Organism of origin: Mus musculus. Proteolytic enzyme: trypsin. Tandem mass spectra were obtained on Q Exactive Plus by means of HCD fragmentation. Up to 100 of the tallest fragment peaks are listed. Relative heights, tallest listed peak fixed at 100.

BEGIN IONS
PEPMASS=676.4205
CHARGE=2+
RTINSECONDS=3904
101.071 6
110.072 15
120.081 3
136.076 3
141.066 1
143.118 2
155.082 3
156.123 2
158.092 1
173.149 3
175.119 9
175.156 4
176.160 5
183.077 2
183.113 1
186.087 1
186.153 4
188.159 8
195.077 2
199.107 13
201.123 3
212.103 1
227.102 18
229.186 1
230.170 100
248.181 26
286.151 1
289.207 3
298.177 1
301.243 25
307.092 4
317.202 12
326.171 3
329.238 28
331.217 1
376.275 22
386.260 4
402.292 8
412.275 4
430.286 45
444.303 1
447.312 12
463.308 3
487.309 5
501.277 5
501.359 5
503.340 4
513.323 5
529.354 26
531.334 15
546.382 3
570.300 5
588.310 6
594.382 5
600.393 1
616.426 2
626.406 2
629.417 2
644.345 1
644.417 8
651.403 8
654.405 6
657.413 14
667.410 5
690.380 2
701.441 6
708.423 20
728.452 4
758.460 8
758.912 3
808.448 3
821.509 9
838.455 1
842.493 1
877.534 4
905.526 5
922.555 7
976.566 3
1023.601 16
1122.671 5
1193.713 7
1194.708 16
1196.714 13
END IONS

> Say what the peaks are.
- 376.275: y1 +K[+229.1629]
- 447.312: y2 +A
- 594.382: y3 +F
- 651.403: y4 +G
- 708.423: y5 +G
- 821.509: y6 +L
- 922.555: y7 +T
- 1023.601: y8 +T
- 329.238: b1 +[+229.1629]-V
- 430.286: b2 +T
- 531.334: b3 +T
- 644.417: b4 +L
- 701.441: b5 +G
- 758.460: b6 +G
- 905.526: b7 +F
- 976.566: b8 +A
- 412.275: b2-H2O
- 513.323: b3-H2O
- 626.406: b4-H2O
- 301.243: a1
- 402.292: a2
- 503.340: a3
- 616.426: a4
- 877.534: a7
- 667.410: prec-H2O^2+
- 120.081: imm F
- 230.170: intact tag

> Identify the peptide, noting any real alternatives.
[+229.1629]-VTTLGGFAK[+229.1629] 99%

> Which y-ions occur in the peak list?
y1, y2, y3, y4, y5, y6, y7 and y8.

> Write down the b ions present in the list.
b1, b2, b3, b4, b5, b6, b7 and b8.

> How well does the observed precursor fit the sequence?
Computed m/z 676.4211, giving -0.9 ppm error.